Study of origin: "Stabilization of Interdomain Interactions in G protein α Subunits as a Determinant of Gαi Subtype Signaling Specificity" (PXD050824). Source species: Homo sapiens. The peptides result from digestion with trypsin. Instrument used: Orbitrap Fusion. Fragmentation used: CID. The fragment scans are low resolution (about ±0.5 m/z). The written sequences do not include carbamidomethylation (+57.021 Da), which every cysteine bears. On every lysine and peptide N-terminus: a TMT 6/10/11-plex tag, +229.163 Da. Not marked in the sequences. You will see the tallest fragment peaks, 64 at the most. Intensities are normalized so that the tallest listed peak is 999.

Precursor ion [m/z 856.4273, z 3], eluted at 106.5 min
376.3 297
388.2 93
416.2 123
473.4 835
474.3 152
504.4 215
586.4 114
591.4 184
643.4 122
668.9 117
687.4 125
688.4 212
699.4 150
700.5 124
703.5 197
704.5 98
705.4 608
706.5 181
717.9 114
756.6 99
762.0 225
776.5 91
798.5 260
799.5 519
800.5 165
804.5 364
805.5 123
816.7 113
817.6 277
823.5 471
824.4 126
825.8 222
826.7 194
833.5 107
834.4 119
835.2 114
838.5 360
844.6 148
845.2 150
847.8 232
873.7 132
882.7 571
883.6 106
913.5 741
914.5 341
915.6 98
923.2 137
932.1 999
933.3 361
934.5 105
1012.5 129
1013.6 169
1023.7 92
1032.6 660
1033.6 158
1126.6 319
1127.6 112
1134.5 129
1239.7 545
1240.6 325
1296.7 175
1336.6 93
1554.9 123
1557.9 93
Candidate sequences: {"SELNMESNSDAQDLVNSQK": 0.99}
Mods: only the fixed ones
Monoisotopic mass: 2566.2587 Da
Share of listed intensity explained: 37%
Bonds covered: 9 of 18
Protein match: FYVE, RhoGEF and PH domain-containing protein 6 (FGD6, Q6ZV73)
Species: Homo sapiens
Stretches of unproven order: S1-N8, S9-D10, A11-Q12
Annotated peaks:
ion	m/z
y1	376.3
y2	504.4
y3	591.4
b10^2	668.9
y4-18	687.4
y4-17	688.4
y4	705.4
y4+i	706.5
a5	776.5
y5	804.5
y5+i	805.5
b13^2	825.8
y14-18^2 or b14-18^2	873.7
y14^2 or b14^2	882.7
b15-18^2	923.2
b15^2	932.1
b17-18^2	1023.7
y7	1032.6
y7+i	1033.6
b8	1134.5
b10	1336.6